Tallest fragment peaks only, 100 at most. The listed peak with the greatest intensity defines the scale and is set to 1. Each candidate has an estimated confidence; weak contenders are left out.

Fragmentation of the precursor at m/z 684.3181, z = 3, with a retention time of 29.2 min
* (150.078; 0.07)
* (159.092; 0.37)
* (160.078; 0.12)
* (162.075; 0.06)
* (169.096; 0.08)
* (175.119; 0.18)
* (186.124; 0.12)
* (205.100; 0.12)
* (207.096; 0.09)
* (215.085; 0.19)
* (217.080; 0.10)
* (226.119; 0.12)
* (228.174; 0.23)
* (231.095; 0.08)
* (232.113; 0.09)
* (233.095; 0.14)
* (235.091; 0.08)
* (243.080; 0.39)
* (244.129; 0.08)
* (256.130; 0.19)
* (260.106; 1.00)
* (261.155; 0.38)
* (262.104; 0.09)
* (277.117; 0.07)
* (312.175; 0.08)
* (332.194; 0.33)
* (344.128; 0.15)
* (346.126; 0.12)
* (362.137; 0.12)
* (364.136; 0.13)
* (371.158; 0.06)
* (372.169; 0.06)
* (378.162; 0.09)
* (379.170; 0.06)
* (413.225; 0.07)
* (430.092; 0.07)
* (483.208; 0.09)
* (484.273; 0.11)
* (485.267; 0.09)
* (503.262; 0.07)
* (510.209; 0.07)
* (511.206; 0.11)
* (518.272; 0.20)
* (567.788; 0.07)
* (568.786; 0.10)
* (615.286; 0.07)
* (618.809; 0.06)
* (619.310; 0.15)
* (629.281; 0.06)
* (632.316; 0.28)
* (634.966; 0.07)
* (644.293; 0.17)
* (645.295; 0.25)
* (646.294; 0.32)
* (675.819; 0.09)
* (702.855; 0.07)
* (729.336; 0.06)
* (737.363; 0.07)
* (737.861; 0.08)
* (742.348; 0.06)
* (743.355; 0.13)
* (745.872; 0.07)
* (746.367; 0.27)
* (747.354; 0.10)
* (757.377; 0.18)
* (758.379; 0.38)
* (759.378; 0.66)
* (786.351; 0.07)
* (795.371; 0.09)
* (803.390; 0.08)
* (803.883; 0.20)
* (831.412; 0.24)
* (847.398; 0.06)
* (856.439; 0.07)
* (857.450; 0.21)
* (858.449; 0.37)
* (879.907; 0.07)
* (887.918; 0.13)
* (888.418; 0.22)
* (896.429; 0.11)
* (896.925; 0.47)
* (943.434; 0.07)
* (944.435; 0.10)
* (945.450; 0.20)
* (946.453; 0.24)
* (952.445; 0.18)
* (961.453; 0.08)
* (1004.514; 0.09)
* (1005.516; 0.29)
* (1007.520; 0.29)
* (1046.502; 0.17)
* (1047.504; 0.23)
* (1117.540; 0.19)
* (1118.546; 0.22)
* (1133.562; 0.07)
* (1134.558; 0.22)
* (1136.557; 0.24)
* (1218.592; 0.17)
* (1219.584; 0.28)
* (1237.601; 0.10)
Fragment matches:
  260.106 b2
  243.080 b2-17
  261.155 y2
  159.092 W immonium
  332.194 y3
  646.294 b11^2+
  632.316 y5
  831.412 y7
  1118.546 y10 isotope
  888.418 y15-17^2+ isotope
  518.272 y4
  945.450 y8
  1117.540 y10
  1218.592 y11
  1046.502 y9
  743.355 y6-17
  887.918 y15-17^2+
  896.429 y15^2+
  232.113 a2
  244.129 y2-17
  737.861 y13-17^2+ isotope
  803.390 y14^2+
  745.872 y13^2+
  737.363 y13-17^2+
  615.286 y5-17
  372.169 internal-NWA
Peptide call: MQWDSK[+57.0215]TATNAQNWANK
Chance of being right: 0.70
Competing matches: -
Precursor neutral mass: 2049.932 Da

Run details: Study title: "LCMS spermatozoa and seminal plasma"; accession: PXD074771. Species: Equus caballus. Experimental condition: material: spermatozoa (semen pellet). The enzyme used for digestion was trypsin. Instrument: Q Exactive HF; fragmentation: HCD.